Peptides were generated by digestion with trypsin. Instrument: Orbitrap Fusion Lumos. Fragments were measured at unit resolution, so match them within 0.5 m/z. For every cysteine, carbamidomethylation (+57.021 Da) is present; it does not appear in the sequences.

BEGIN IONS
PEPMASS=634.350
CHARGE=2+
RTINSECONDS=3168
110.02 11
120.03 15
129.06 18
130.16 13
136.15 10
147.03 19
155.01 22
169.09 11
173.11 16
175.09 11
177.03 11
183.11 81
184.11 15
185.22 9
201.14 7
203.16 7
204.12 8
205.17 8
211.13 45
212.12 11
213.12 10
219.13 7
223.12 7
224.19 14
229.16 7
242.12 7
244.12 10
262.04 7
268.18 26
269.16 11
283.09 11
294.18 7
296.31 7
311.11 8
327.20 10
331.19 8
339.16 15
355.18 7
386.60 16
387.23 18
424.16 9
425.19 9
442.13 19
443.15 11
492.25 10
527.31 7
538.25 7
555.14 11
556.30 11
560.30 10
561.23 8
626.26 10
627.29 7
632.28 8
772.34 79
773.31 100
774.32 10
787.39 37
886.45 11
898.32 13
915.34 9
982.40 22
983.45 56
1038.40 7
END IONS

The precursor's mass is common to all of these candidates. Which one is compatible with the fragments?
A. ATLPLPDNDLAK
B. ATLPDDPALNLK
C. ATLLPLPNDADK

Candidate A: ATLPLPDNDLAK.

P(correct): 0.99
Marked peaks: 147.03 (y1), 331.19 (y3), 560.30 (y5), 772.34 (y7), 386.60 (y7^2+), 982.40 (y9), 173.11 (b2), 129.06 (y1-H2O), 201.14 (y2-NH3), 155.01 (b2-H2O), 268.18 (b3-H2O), 355.18 (a4)